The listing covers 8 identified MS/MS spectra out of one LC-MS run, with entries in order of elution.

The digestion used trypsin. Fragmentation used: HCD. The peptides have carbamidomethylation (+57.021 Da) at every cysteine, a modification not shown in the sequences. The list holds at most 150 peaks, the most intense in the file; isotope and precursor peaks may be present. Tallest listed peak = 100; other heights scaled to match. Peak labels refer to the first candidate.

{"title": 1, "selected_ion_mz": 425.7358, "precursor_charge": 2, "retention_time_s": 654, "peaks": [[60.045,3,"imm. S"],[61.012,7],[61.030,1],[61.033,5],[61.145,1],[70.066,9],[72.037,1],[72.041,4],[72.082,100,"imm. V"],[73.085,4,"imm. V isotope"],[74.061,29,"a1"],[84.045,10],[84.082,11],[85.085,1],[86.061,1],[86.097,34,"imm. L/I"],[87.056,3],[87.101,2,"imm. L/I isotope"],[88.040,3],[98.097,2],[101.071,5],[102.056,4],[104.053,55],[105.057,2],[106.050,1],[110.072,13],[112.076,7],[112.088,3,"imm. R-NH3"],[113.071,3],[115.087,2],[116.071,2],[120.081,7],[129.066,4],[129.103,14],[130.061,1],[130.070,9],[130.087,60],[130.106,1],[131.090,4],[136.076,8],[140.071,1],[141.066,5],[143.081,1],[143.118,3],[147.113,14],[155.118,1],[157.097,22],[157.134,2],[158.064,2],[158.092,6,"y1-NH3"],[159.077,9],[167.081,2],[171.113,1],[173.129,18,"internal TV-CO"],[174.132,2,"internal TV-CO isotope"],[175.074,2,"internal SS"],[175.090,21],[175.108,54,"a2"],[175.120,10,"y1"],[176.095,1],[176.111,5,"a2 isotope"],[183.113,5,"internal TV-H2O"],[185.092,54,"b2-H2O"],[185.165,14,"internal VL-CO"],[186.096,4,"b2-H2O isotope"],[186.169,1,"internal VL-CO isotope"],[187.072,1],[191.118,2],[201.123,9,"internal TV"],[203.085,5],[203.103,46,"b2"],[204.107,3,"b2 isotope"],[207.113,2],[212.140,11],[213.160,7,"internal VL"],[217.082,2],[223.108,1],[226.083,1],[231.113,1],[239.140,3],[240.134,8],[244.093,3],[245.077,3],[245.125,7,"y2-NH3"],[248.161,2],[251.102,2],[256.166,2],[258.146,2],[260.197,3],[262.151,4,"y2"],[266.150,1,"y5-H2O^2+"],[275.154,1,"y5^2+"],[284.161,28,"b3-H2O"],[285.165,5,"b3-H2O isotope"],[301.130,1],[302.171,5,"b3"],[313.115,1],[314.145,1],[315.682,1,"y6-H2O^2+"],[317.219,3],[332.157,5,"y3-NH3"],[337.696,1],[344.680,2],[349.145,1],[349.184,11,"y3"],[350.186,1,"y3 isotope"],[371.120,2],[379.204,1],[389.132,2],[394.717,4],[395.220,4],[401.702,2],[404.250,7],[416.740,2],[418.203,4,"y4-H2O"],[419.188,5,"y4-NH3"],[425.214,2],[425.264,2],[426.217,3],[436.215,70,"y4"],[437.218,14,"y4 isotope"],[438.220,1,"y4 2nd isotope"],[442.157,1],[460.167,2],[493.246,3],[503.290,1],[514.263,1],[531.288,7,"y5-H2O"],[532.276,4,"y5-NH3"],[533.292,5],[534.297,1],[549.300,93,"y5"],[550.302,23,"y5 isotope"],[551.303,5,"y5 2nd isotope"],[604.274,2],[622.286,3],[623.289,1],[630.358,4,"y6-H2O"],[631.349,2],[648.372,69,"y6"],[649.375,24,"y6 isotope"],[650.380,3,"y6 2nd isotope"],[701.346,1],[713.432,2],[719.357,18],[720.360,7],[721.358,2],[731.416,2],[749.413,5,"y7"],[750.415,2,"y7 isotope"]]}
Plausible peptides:
1. TTVLSSSR, very high
Order taken from the database: none
Likely interfering peptide: MADESGIK (2+), giving y1 147.113, b2 203.085, y2 260.197, y3 317.219, y4 404.250, y5 533.292, y7 719.357

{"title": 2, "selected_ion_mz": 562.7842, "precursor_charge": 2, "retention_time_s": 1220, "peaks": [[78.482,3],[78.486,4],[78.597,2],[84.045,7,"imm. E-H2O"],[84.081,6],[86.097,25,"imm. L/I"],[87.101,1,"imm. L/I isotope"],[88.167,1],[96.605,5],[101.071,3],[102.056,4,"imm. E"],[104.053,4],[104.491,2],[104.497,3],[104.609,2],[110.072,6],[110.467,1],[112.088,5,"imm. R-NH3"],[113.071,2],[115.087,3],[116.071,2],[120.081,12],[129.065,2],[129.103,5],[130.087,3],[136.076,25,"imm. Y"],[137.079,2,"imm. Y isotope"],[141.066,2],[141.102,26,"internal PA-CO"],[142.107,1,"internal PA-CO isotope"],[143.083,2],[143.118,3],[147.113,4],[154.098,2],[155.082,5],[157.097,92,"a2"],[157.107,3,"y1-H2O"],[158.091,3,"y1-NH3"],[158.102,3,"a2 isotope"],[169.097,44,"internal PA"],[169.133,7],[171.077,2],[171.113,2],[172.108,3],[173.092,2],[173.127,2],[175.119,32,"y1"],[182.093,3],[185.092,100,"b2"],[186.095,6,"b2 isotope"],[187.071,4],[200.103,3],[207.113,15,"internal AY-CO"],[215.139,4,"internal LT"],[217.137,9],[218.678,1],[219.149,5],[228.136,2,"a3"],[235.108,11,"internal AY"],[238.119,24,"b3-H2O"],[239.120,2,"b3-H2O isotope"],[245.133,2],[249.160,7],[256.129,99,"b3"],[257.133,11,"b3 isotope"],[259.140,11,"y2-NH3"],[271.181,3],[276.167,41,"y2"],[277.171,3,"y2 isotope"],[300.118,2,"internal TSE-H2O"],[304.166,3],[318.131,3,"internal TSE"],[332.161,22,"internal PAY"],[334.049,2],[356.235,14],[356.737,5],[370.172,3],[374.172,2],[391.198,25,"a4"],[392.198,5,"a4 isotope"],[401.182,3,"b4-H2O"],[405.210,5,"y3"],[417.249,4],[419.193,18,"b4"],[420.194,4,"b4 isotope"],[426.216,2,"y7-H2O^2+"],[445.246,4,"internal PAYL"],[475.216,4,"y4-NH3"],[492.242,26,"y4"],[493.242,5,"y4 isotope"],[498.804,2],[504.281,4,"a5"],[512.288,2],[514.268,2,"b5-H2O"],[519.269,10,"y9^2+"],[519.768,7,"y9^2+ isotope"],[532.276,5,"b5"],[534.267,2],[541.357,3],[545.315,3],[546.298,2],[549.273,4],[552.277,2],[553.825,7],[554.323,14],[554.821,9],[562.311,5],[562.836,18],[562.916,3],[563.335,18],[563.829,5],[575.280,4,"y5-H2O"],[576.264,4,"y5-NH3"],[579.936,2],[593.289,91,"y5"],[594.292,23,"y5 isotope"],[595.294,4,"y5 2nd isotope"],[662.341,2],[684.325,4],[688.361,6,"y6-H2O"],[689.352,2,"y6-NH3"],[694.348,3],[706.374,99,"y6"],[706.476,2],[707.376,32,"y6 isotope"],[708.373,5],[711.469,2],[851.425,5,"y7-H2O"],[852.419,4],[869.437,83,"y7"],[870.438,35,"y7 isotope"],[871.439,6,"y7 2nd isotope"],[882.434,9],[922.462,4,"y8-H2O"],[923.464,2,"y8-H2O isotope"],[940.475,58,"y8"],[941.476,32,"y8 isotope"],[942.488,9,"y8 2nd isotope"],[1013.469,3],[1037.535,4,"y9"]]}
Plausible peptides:
1. SPAYLTSETR, very high
Order taken from the database: none

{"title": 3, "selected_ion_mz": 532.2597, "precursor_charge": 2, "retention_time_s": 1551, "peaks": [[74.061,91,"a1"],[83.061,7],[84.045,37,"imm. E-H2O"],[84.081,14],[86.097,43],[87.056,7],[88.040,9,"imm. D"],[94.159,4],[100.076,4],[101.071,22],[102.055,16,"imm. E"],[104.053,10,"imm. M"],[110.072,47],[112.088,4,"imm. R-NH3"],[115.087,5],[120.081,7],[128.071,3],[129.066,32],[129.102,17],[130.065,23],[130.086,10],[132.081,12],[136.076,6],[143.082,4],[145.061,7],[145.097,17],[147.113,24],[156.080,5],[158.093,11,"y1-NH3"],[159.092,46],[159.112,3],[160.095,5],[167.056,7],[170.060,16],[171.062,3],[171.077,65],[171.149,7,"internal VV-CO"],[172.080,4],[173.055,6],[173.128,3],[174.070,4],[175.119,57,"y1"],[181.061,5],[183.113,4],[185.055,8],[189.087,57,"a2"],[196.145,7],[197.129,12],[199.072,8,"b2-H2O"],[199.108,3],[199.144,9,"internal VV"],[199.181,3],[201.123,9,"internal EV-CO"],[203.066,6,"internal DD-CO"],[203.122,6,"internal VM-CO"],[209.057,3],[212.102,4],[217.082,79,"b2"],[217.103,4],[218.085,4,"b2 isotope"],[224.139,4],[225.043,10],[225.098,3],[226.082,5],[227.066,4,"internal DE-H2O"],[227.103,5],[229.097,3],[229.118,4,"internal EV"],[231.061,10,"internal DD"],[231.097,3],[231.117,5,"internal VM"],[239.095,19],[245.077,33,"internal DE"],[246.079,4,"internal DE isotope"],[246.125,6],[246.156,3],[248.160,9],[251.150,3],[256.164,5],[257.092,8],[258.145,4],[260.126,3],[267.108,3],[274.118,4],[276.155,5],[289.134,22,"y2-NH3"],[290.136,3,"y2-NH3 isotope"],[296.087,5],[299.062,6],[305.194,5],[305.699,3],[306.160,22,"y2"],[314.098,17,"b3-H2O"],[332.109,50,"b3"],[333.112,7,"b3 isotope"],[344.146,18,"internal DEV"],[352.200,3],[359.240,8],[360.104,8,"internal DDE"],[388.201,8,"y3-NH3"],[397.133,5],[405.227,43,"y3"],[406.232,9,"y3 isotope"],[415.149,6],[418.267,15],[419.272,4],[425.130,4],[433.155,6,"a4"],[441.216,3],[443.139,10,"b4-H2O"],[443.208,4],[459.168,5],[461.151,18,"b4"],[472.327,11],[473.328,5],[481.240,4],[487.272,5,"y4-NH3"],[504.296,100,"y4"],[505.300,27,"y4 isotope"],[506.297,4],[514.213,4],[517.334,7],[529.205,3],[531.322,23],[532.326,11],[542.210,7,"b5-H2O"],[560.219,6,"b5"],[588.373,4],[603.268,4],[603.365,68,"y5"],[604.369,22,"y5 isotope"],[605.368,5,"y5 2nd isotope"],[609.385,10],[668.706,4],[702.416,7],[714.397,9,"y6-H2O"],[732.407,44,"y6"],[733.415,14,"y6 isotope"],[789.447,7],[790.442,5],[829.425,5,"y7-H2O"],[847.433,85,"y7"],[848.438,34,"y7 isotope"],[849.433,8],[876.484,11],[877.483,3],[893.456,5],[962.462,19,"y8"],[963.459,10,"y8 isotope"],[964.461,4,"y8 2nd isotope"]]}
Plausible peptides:
1. TDDEVVVMR, very high
Order taken from the database: none

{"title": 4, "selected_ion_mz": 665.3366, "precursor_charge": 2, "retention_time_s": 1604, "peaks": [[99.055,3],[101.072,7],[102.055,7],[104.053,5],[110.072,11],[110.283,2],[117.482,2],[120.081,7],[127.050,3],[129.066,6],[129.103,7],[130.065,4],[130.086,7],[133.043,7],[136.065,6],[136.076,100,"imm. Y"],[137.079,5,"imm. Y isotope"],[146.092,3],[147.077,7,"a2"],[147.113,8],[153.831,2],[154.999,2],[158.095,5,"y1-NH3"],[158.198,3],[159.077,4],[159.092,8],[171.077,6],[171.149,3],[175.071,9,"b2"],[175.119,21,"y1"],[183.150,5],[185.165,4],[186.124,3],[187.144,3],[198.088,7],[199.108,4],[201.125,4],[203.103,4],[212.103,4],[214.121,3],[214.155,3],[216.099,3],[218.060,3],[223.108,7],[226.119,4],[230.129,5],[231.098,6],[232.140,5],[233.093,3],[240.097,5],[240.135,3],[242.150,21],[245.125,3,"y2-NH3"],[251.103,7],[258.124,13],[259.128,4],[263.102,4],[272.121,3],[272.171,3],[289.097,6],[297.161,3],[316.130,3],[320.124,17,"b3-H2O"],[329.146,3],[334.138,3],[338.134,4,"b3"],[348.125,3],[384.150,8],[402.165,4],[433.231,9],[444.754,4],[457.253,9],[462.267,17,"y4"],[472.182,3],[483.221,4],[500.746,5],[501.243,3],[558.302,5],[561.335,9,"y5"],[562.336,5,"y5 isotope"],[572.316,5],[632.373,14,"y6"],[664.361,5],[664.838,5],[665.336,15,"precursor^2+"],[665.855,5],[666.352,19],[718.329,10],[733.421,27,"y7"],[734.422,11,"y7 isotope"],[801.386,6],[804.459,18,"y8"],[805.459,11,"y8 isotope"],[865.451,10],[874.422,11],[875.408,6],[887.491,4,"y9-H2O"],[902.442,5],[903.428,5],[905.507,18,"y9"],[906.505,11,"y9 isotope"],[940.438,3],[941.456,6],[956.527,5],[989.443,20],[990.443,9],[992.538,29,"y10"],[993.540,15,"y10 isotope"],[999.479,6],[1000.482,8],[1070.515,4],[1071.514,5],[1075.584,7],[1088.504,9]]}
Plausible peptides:
1. SSYSTATAVSISR, very high
Order taken from the database: S10-S12

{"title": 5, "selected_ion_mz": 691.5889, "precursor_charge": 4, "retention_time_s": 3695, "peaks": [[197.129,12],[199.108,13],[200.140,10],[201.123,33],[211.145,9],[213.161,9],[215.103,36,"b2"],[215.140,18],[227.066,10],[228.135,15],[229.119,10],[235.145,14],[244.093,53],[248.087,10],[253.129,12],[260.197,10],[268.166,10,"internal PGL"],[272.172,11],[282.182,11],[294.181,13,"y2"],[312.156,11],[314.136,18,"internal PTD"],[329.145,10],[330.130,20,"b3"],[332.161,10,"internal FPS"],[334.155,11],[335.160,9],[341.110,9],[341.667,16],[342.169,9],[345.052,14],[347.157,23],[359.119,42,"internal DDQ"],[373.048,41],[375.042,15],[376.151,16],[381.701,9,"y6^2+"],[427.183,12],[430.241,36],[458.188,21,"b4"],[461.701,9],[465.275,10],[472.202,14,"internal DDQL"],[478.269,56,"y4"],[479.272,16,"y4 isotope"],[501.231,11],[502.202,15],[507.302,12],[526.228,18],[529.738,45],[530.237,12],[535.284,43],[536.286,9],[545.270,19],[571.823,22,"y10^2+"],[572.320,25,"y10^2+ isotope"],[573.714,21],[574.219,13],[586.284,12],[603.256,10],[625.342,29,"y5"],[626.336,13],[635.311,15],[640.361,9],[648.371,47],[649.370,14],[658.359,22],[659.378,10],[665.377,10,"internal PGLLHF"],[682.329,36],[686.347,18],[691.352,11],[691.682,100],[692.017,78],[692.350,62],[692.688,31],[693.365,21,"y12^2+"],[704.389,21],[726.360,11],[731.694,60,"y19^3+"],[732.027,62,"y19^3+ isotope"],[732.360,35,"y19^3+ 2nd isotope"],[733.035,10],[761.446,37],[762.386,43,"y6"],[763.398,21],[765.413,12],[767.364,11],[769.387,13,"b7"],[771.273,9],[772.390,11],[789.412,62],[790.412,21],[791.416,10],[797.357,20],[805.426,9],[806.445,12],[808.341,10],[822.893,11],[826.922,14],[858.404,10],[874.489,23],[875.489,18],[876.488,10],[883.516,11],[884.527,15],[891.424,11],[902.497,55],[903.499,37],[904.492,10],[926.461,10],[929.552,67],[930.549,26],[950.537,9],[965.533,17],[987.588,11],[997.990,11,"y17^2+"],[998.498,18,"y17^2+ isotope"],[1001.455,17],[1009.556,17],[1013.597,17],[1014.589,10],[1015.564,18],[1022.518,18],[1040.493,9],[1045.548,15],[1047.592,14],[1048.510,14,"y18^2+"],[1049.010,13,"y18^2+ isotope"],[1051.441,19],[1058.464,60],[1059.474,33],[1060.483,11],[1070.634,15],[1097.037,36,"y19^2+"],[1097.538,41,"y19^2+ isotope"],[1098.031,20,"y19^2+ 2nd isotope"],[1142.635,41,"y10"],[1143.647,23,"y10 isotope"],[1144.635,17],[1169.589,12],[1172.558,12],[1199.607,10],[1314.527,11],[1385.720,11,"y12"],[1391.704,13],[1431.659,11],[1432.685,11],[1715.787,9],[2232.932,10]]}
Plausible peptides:
1. VDDQLPTDVEEHNEPGLLHFPSFK, very high
Order taken from the database: V1-D2, D8-H12, N13-E14, P15-L18, P21-S22, F23-K24
Likely interfering peptide: RPFGISMLIGGFDHDGTPR (3+), giving y2 272.172, y4 430.241, y5 545.270, y6 682.329, b7 789.412, y7 797.357, b8 902.497, y10 1058.464

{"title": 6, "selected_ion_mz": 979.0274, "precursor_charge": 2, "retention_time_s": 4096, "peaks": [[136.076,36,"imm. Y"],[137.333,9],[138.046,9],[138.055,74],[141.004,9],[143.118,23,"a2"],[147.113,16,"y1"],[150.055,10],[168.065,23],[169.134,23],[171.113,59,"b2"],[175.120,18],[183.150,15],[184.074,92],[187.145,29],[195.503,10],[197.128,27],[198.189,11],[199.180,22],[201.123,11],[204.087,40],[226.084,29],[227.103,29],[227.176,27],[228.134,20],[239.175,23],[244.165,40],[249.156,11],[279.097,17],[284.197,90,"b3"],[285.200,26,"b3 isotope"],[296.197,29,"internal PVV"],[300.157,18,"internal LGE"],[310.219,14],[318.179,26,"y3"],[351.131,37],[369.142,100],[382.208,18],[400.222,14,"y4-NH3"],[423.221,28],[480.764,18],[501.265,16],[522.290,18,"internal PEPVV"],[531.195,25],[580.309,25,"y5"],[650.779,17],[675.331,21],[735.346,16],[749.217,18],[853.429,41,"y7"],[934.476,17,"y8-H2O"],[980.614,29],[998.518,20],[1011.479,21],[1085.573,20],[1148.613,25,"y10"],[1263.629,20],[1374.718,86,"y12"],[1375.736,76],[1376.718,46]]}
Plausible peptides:
1. AVLLGEPEPVVSWYVNGK, high
Order taken from the database: A1-V2, L4-E6, P7-E8, P9-V11, S12-W13, Y14-V15, N16-G17

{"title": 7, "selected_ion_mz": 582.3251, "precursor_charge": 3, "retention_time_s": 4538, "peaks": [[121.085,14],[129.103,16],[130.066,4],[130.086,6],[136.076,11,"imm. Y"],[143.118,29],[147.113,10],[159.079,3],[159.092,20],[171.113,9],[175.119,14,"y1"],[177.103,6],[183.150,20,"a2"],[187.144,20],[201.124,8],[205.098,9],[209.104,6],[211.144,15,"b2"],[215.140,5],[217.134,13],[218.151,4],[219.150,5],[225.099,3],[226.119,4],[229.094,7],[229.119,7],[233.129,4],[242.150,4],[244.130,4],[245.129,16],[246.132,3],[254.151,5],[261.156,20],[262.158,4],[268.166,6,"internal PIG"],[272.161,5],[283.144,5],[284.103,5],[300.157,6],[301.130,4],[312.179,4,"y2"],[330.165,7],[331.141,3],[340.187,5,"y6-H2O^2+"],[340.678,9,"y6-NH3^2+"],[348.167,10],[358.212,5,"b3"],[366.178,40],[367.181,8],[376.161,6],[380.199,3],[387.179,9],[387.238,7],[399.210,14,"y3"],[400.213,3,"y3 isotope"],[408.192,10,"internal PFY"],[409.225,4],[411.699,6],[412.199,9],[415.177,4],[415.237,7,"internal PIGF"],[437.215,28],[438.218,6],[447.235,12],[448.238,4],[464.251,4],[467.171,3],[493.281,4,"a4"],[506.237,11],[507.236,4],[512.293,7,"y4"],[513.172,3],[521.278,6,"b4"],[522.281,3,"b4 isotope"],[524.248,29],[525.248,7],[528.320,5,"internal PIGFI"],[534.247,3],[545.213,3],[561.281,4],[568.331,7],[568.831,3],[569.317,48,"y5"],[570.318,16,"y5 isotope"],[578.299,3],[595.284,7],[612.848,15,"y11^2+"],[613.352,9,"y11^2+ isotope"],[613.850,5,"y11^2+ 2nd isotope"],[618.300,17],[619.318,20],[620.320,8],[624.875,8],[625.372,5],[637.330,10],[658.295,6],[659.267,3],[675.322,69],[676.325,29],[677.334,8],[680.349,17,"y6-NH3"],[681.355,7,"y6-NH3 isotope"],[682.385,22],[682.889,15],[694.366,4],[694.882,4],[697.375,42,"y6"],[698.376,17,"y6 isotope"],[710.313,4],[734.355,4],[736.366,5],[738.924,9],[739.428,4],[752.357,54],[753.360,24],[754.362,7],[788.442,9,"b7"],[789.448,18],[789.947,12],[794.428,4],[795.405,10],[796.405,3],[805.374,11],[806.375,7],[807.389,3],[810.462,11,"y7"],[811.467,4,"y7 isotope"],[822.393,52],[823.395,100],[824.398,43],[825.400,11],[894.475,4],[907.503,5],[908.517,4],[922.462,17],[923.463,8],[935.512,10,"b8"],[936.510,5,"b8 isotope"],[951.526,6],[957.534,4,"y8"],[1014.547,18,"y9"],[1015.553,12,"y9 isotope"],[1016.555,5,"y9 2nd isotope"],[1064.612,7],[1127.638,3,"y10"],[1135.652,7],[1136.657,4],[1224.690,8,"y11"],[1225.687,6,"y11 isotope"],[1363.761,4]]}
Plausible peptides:
1. LPFYPIGFIQGLSHR, very high
Order taken from the database: L1-P2
Likely interfering peptide: DLHASLDAVFGGNWNK (3+), giving y1 147.113, b2 229.119, y2 261.156, b3 366.178, b4 437.215, y3 447.235, b5 524.248, y4 561.281, y5 618.300, b6 637.330, y6 675.322, b7 752.357, y7 822.393, b8 823.395, b9 922.462

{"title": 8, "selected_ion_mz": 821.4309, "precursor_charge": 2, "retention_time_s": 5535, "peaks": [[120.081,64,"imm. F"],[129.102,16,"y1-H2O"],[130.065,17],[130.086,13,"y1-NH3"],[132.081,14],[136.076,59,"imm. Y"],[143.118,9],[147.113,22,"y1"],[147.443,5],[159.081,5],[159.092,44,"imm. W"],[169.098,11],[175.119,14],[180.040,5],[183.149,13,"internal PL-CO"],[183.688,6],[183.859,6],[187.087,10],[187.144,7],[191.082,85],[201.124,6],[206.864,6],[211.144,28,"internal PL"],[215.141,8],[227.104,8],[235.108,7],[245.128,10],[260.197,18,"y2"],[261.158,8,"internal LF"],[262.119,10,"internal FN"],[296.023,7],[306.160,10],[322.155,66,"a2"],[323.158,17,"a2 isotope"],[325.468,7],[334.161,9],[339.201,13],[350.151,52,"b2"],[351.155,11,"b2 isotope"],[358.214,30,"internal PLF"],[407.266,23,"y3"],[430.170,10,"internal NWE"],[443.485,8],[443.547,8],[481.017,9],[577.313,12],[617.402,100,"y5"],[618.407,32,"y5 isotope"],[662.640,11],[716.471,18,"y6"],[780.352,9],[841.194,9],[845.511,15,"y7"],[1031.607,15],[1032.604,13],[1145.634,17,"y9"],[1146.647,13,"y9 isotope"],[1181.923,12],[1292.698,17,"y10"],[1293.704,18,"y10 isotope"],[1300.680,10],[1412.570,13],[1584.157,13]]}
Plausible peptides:
1. YWFNWEVPLFLK, very high
Order taken from the database: Y1-W2, N4-W5, P8-L9